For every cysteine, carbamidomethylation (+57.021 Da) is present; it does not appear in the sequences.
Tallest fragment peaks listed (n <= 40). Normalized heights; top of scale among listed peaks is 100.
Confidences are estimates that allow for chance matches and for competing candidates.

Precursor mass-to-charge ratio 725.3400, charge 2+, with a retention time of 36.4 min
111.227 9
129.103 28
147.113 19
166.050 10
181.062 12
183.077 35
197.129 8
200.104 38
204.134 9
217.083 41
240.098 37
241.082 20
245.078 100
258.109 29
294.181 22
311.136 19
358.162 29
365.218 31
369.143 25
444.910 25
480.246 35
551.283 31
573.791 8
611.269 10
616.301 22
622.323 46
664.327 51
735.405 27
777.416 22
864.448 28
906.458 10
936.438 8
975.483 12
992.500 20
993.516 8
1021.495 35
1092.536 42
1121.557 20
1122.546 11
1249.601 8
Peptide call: AQQEQELAADAFK isolated at M+1 75% or AQQ(deam)EQELAADAFK 15%
The 1 Da shift has two readings: isotope or deamidation.
Source protein: Glucosidase 2 subunit beta (PRKCSH, P14314)
Location: 207-219
Species: Homo sapiens
Matched peaks (best match):
129.103,y1-18
147.113,y1
183.077,b2-17
200.104,b2
240.098,internal-QE-18
258.109,internal-QE
294.181,y2
311.136,b3-17
365.218,y3
480.246,y4
551.283,y5
616.301,y11-18^2
622.323,y6
735.405,y7
864.448,y8
975.483,y9-17
992.500,y9
1121.557,y10
1249.601,y11

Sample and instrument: The sample was taken from Homo sapiens. Protease used: trypsin. Fragmentation = HCD.